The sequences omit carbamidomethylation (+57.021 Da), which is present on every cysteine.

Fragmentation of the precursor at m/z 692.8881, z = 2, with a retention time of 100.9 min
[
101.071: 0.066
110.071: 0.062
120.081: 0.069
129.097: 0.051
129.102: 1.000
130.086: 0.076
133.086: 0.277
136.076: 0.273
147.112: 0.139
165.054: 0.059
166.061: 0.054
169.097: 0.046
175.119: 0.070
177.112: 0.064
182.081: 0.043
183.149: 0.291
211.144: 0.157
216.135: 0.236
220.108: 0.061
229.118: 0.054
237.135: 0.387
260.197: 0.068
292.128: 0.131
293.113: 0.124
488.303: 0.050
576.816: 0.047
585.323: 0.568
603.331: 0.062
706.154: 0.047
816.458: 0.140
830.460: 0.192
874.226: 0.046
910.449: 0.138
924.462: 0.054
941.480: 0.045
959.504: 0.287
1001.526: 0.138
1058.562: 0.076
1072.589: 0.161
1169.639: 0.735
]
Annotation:
y1 +K: 147.11
y2 +L: 260.20
y4 +EV: 488.30
y5 +D: 603.33
y7 +NL: 830.46
y8 +E: 959.50
y9 +L: 1072.59
y10 +P: 1169.64
y10 2+: 585.32
b2 +SK: 216.14
y1-H2O: 129.10
y1-NH3: 130.09
y10-NH3 2+: 576.82
internal-PL-CO: 183.15
internal-PL: 211.14
internal-LD: 229.12
First choice: SKPLENLDEVLK 0.99
Mods: none | Molecular formula: C61H105N15O21 | Calculated monoisotopic mass: 1383.7609 Da | Precursor mass error: +0.5 ppm | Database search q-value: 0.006 | Neutral mass: 1383.762 Da | Residues the ladder does not order: S1-K2, N6-L7, E9-V10

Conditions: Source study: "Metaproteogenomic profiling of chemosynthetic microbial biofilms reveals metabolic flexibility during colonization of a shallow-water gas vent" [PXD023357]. Recorded for this sample: organism: microbial mat metagenome (Epsilon- and Gammaproteobacteria); material: filamentous microbial biofilm; setting: shallow-water marine gas vent, about 3 m depth; extract: total protein, Laemmli buffer and urea, in-gel trypsin digest; method: label-free nanoLC-MS/MS, C18, Q Exactive HF, data-dependent acquisition. The digest was prepared with trypsin.